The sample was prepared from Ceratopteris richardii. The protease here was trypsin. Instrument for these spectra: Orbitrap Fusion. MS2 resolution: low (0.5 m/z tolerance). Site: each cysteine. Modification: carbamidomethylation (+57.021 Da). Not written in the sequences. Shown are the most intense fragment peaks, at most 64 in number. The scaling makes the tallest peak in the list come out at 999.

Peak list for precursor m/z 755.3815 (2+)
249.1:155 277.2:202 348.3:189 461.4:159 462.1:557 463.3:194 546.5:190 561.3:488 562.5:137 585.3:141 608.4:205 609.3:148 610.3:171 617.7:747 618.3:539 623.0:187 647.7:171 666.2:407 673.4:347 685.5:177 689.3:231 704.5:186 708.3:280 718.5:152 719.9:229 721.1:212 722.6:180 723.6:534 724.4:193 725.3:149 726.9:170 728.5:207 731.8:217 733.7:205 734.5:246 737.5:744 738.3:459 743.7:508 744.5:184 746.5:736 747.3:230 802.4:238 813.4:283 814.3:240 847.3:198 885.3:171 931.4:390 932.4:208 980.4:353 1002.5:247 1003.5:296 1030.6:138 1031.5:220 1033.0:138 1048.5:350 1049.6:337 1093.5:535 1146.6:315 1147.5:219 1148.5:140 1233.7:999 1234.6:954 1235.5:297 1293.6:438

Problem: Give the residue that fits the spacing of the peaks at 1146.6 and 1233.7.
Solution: It works out to 87.1, which fits serine (S) (residue mass 87.0).

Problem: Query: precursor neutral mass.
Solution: (m/z − 1.00728) × 2 = 1508.748 Da.

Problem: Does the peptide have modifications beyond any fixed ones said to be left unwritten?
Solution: None to report.

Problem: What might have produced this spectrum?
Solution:
1. YLSGSAEQIVWEK [99%]

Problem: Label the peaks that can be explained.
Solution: 249.1 -> a(2) | 277.2 -> b(2) | 462.1 -> y(3) | 463.3 -> y(3) isotope | 561.3 -> y(4) | 562.5 -> y(4) isotope | 708.3 -> b(7) | 746.5 -> p-H2O++ | 802.4 -> y(6) | 931.4 -> y(7) | 1002.5 -> y(8) | 1030.6 -> b(10)-H2O | 1031.5 -> b(10)-NH3 | 1048.5 -> b(10) | 1146.6 -> y(10) | 1147.5 -> y(10) isotope | 1233.7 -> y(11)

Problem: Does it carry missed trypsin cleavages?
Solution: No site was missed.

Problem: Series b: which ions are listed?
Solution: b2, b7 and b10.

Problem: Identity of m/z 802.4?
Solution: Peak m/z 802.4 -> y(6): the last 6 residues (QIVWEK), charge 1+.

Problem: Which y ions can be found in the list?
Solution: y3, y4, y6, y7, y8, y10 and y11.